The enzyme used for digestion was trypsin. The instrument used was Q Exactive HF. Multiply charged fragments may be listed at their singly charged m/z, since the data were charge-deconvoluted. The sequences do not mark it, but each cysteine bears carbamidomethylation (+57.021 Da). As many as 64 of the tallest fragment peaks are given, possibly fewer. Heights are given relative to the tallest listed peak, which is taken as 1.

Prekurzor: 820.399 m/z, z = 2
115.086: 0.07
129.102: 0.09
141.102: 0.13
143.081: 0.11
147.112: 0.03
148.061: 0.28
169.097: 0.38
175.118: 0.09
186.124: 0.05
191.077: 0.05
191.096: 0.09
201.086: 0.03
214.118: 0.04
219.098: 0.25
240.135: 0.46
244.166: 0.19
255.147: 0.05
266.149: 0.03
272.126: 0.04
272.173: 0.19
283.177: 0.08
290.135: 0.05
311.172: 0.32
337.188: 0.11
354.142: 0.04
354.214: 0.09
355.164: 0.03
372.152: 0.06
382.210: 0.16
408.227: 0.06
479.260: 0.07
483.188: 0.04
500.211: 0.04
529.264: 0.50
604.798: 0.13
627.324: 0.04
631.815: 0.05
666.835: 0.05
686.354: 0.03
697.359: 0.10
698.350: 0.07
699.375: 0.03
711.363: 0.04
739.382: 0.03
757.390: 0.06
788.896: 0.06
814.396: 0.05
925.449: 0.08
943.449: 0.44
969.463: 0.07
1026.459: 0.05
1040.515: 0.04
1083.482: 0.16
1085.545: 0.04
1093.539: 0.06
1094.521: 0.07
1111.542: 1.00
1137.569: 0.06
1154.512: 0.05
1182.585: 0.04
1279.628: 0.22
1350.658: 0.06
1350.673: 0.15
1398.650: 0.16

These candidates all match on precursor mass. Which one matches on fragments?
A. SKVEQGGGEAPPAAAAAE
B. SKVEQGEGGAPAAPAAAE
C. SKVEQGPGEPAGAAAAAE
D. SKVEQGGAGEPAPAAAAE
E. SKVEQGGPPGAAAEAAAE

D - SKVEQGGAGEPAPAAAAE. Per candidate, the matched b and y ions number 12 for A, 12 for B, 8 for C, 15 for D and 7 for E.

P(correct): 0.99
Peak assignments:
1111.542 b(12)
529.264 y(6)
240.135 internal APA
943.449 b(10)
169.097 internal PA
311.172 internal APAA
148.061 y(1)
219.098 y(2)
1279.628 b(14)
382.210 internal PAAAA
141.102 internal PA-CO
604.798 b(13)++
143.081 internal AA
337.188 internal PAPA
697.359 y(8)
925.449 b(10)-H2O
479.260 internal PAPAAA
1094.521 b(12)-NH3
115.086 internal AA-CO
1350.658 b(15)
757.390 b(8)
408.227 internal PAPAA
372.152 internal EQGG
1093.539 b(12)-H2O
631.815 b(14)-NH3++
814.396 b(9)
290.135 y(3)
666.835 b(15)-H2O++
272.126 y(3)-H2O
711.363 b(16)++
1040.515 b(11)
214.118 internal AAA
355.164 internal AGEP
201.086 y(2)-H2O
739.382 b(8)-H2O
266.149 internal PAP
686.354 b(7)